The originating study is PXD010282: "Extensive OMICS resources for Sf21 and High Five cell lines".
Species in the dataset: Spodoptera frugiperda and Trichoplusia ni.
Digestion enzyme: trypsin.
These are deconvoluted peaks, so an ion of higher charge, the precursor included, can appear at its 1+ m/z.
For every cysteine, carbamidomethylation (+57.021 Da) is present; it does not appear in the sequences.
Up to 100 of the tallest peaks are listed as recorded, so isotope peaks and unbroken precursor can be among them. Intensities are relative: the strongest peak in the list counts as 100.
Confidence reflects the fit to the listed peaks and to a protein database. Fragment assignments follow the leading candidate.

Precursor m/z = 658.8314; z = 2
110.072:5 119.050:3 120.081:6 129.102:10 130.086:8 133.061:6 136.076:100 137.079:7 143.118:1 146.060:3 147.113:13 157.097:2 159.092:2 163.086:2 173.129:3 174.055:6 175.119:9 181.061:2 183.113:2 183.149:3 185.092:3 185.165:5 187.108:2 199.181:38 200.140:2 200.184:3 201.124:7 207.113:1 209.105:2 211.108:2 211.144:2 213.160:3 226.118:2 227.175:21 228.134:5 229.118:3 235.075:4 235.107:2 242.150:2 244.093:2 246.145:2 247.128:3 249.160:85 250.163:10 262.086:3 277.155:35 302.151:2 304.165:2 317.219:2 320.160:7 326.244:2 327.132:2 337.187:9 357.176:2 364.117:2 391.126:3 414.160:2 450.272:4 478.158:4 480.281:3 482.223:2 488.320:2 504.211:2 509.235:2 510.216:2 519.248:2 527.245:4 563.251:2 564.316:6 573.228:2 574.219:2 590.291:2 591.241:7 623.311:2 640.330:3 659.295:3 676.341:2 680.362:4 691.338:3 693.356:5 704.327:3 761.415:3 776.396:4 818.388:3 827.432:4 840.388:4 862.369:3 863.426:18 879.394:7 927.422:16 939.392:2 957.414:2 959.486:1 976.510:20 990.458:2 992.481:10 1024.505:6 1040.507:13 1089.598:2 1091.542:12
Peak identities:
147.113 y1+ +K
337.187 y2+ +W(+3.99)
450.272 y3+ +L
564.316 y4+ +N
693.356 y5+ +E
840.388 y6+ +M(+15.99)
927.422 y7+ +S
1040.507 y8+ +L
277.155 b2+ +YL
129.102 y1-H2O+
130.086 y1-NH3+
320.160 y2-NH3+
776.396 y6-CH4SO+
863.426 y7-CH4SO+
976.510 y8-CH4SO+
1089.598 y9-CH4SO+
249.160 a2+
173.129 int. LS-CO
183.113 int. LS-H2O
199.181 int. LL-CO
200.140 int. NL-CO
201.124 int. LS
227.175 int. LL
228.134 int. NL
235.075 int. SM(+15.99)
244.093 int. EN
304.165 int. LW(+3.99)
357.176 int. ENL
364.117 int. SM(+15.99)E
391.126 int. M(+15.99)EN
478.158 int. SM(+15.99)EN
504.211 int. M(+15.99)ENL
136.076 immonium Y
159.092 immonium W
137.079 immonium Y iso1
200.184 int. LL-CO iso1
250.163 a2+ iso1
Suggested sequence: YLLSM(+15.99)ENLW(+3.99)K [90%]
PTMs: oxidation on M5 and oxidation to kynurenine on W9; Calculated mass: 1315.6482 Da; Error: +0.0 ppm; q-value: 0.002